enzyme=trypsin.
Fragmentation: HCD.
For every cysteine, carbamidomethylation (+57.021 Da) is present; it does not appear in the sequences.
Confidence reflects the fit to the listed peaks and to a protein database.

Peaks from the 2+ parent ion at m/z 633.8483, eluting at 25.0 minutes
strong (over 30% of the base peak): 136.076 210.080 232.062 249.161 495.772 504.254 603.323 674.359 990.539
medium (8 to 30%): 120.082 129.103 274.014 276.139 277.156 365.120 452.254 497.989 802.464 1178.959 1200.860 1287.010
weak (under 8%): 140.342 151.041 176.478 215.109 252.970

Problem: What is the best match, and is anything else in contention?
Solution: YISTKAVGSNAR (high)

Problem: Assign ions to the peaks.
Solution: 990.539 -> y10; 674.359 -> y7; 249.161 -> a2; 603.323 -> y6; 495.772 -> y10 2+; 504.254 -> y5; 136.076 -> imm. Y; 277.156 -> b2; 802.464 -> y8; 452.254 -> y9 2+

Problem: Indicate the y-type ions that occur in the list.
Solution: y5, y6, y7, y8, y9 and y10.

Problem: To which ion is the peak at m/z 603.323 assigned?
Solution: m/z: 603.323 | Ion: y6 | Description: the last 6 residues (VGSNAR), charge 1+

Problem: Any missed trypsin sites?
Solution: n = 1; after K5.

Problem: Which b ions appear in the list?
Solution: b2.